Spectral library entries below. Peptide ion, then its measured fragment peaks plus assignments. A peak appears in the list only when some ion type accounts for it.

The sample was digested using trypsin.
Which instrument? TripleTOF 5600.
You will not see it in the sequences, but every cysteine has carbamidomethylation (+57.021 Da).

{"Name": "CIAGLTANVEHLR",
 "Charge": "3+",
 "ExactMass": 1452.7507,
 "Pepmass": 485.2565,
 "mz_array": [110.068, 133.042, 175.116, 215.138, 246.125, 249.096, 254.149, 267.105, 272.158, 274.118, 345.157, 425.259, 537.275, 554.303, 653.379, 750.386, 767.416, 838.456, 939.502, 1180.627],
 "intensity_array": [65, 165, 71, 94, 1000, 122, 89, 70, 94, 177, 111, 300, 77, 421, 117, 100, 229, 307, 104, 207],
 "assignment": ["immonium H", "a1", "y1", "internal LT", "a2", "internal EH-H2O", "internal GLT-H2O", "internal EH", "internal GLT", "b2", "b3", "y3", "y4-NH3", "y4", "y5", "y6-NH3", "y6", "y7", "y8", "y11"]}
Conf.: near certain

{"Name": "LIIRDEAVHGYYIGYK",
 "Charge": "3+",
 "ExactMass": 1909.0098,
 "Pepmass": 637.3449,
 "mz_array": [110.070, 136.076, 147.112, 199.179, 310.181, 384.158, 500.747, 524.308, 594.360, 611.386, 643.338, 712.438, 740.435, 806.407, 811.475, 863.443, 882.551, 910.548, 1104.621, 1239.687, 1267.686, 1430.746],
 "intensity_array": [438, 417, 189, 193, 144, 144, 251, 225, 144, 297, 179, 216, 480, 297, 434, 542, 689, 1000, 574, 180, 506, 179],
 "assignment": ["immonium H", "immonium Y", "y1", "a2", "y2", "internal GYY", "y8++", "b9++", "b5-NH3", "b5", "y5", "a6", "b6", "y6", "b7", "y7", "a8", "b8", "b10", "a11", "b11", "b12"]}
Conf.: near certain

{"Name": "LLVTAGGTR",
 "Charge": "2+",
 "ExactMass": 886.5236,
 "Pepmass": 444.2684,
 "mz_array": [158.092, 175.121, 199.182, 227.175, 316.165, 326.246, 333.187, 373.179, 390.214, 461.247, 562.299, 643.352, 661.360],
 "intensity_array": [270, 135, 613, 482, 135, 172, 135, 187, 472, 438, 1000, 236, 896],
 "assignment": ["y1-NH3", "y1", "a2", "b2", "y3-NH3", "b3", "y3", "y4-NH3", "y4", "y5", "y6", "y7-H2O", "y7"]}
Conf.: near certain

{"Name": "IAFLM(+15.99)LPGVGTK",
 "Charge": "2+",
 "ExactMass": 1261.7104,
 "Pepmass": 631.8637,
 "mz_array": [120.081, 157.133, 185.126, 261.161, 305.183, 332.199, 466.266, 479.228, 521.278, 539.805, 558.332, 671.407, 754.440, 818.434, 931.521, 958.524, 1014.597, 1149.651],
 "intensity_array": [280, 187, 281, 235, 353, 519, 238, 140, 140, 374, 1000, 425, 140, 664, 421, 187, 234, 187],
 "assignment": ["immonium F", "a2", "b2", "internal FL", "y3", "b3", "y9++", "internal AFLM(+15.99)", "internal FLM(+15.99)L", "y10++", "y6", "y7", "y8-CH4SO", "y8", "y9", "b9", "y10-CH4SO", "y11"]}
Conf.: near certain